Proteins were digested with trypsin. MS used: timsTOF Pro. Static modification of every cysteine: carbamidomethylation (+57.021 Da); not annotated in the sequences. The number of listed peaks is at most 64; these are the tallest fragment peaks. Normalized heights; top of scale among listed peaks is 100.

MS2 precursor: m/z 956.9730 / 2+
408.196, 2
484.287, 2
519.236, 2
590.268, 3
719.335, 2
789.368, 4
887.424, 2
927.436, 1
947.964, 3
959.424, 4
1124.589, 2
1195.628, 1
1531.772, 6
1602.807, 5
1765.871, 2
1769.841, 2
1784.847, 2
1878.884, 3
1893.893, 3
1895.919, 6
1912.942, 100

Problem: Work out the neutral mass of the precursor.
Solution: Take the m/z, subtract 1.00728, multiply what remains by 2, and you get 1911.931 Da.

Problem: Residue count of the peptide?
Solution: The peptide is 17 residues long.

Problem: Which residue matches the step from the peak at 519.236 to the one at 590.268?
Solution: Taking the difference yields 71.032, in agreement with alanine (A), residue mass 71.037.

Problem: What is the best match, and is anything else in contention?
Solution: FYAHAQAPNQMAVSLHK (99%)

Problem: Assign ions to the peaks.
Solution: 484.287 y4, 519.236 b4, 590.268 b5, 789.368 b7, 947.964 parent-H2O^2, 1124.589 y10, 1195.628 y11, 1531.772 y14, 1602.807 y15, 1765.871 y16, 1912.942 parent